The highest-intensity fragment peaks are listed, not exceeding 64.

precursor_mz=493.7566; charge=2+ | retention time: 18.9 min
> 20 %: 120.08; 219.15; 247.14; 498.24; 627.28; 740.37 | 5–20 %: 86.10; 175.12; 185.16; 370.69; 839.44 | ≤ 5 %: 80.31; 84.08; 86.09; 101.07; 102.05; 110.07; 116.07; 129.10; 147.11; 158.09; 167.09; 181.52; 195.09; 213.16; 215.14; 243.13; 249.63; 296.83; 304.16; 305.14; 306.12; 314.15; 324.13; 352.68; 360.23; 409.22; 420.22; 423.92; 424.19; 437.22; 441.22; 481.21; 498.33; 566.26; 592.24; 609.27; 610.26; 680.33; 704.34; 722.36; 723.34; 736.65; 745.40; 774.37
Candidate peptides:
#1 FVLEGHER 0.99
Modifications: none
Formula: C44H67N13O13
Explained intensity: 92%
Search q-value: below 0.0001
Protein match: Coatomer protein complex, subunit alpha, putative (TGME49_240650, A0A125YGM1)
Observed mass: 985.499 Da
Order not fixed by the main ion series: none
Fragment assignments:
| m/z | ion |
|---|---|
| 86.10 | immonium L/I |
| 102.05 | immonium E |
| 110.07 | immonium H |
| 120.08 | immonium F |
| 158.09 | y1-17 |
| 167.09 | internal GH-28 |
| 175.12 | y1 |
| 185.16 | internal VL-28 |
| 195.09 | internal GH |
| 213.16 | internal VL |
| 215.14 | internal LE-28 |
| 219.15 | a2 |
| 243.13 | internal LE |
| 247.14 | b2 |
| 249.63 | y4^2+ |
| 304.16 | y2 |
| 305.14 | y5-18^2+ |
| 306.12 | internal EGH-18 |
| 314.15 | y5^2+ |
| 324.13 | internal EGH |
| 360.23 | b3 |
| 370.69 | y6^2+ |
| 420.22 | y7^2+ |
| 424.19 | y3-17 |
| 437.22 | internal LEGH |
| 441.22 | y3 |
| 481.21 | y4-17 |
| 498.24 | y4 |
| 609.27 | y5-18 |
| 610.26 | y5-17 |
| 627.28 | y5 |
| 722.36 | y6-18 |
| 723.34 | y6-17 |
| 740.37 | y6 |
| 839.44 | y7 |

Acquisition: Species sampled: Toxoplasma gondii ME49. Experimental condition: strain: ME49; extract: in-gel tryptic digest. The peptides result from digestion with trypsin. The instrument in this experiment was Orbitrap Eclipse.